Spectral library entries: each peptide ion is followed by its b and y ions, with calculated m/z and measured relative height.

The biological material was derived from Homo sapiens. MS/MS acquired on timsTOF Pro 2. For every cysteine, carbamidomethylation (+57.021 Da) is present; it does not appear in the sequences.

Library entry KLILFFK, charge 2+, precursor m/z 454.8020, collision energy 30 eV
	242.186,"344" b2
	294.181,"1000" y2
	355.270,"291" b3
	441.250,"344" y3
	554.334,"762" y4
	615.423,"360" b5
	667.418,"839" y5
	762.491,"317" b6
	780.502,"304" y6

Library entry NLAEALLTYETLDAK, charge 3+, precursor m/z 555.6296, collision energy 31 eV
	446.261,"274" y4
	499.251,"1000" b5
	547.309,"685" y5
	612.335,"498" b6
	676.351,"232" y6
	839.415,"441" y7
	940.462,"133" y8

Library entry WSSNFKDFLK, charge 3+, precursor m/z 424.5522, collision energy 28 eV
	407.265,"1000" y3
	522.292,"469" y4
	543.285,"926" y9(2+)
	563.272,"268" b9(2+)
	650.387,"521" y5
	797.456,"484" y6
	911.499,"610" y7
	998.531,"342" y8

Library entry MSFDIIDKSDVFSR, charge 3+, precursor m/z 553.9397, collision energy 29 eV
	409.219,"319" y3
	419.725,"514" y7(2+)
	477.238,"419" y8(2+)
	481.175,"244" b4
	508.288,"197" y4
	533.780,"424" y9(2+)
	576.766,"262" b10(2+)
	590.322,"509" y10(2+)
	594.259,"112" b5
	623.315,"229" y5
	647.836,"107" y11(2+)
	710.347,"437" y6
	721.370,"599" y12(2+)
	764.886,"1000" y13(2+)
	838.442,"344" y7
	953.469,"289" y8
	1066.553,"294" y9
	1294.664,"234" y11

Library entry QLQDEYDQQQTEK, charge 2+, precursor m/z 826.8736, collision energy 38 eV
	276.155,"479" y2
	377.203,"1000" y3
	505.262,"428" y4
	614.278,"590" b5
	633.320,"422" y5
	761.379,"394" y6
	876.406,"203" y7
	1020.427,"575" b8
	1039.469,"298" y8
	1283.539,"302" y10
	1411.597,"368" y11

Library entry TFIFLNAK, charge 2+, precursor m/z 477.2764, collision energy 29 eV
	249.123,"356" b2
	332.193,"479" y3
	445.277,"386" y4
	592.345,"1000" y5
	705.429,"494" y6
	807.440,"145" b7
	852.498,"55" y7

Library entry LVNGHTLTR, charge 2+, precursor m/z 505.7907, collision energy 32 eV
	213.160,"383" b2
	327.203,"586" b3
	384.224,"840" b4
	684.379,"220" y6
	798.422,"1000" y7
	897.490,"288" y8

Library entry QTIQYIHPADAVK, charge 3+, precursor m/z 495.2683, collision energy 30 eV
	230.114,"63" b2
	246.181,"47" y2
	300.671,"65" y6(2+)
	317.218,"74" y3
	343.198,"98" b3
	369.201,"223" y7(2+)
	432.245,"71" y4
	471.256,"64" b4
	503.282,"69" y5
	507.274,"86" y9(2+)
	571.304,"108" y10(2+)
	584.293,"71" b10(2+)
	600.335,"1000" y6
	627.846,"84" y11(2+)
	634.320,"63" b5
	669.346,"41" b12(2+)
	678.370,"143" y12(2+)
	737.394,"215" y7
	747.404,"37" b6
	850.478,"125" y8
	1013.541,"54" y9
	1141.600,"56" y10

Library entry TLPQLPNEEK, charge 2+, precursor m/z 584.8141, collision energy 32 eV
	276.155,"418" y2
	405.198,"396" y3
	440.250,"504" b4
	519.241,"354" y4
	616.294,"1000" y5
	729.378,"993" y6
	764.430,"347" b7
	857.436,"291" y7
	954.489,"418" y8

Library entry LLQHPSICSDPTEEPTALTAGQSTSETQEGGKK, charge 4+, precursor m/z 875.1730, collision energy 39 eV
	275.208,"780" y2
	492.293,"714" b4
	576.281,"750" y11(2+)
	640.310,"536" y12(2+)
	646.352,"1000" y6
	789.462,"298" b7
	876.442,"833" y8
	945.974,"875" y19(2+)
	963.474,"571" y9
	1064.522,"399" y10
	1125.540,"786" y22(2+)
	1151.551,"339" b10
	1151.554,"399" y11

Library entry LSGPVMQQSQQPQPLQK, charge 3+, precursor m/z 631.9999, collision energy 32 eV
	258.145,"360" b3
	355.713,"824" y6(2+)
	454.266,"386" b5
	485.308,"379" y4
	585.307,"268" b6
	710.420,"1000" y6
	713.365,"478" b7
	838.478,"379" y7
	841.424,"250" b8
	928.456,"382" b9
	966.537,"268" y8
	1053.569,"463" y9
	1056.514,"268" b10
	1184.573,"382" b11

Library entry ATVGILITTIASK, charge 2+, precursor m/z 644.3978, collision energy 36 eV
	329.182,"294" b4
	519.314,"622" y5
	620.361,"1000" y6
	733.445,"578" y7
	846.529,"711" y8
	959.614,"611" y9
	1016.635,"633" y10
	1115.703,"433" y11
	1216.751,"206" y12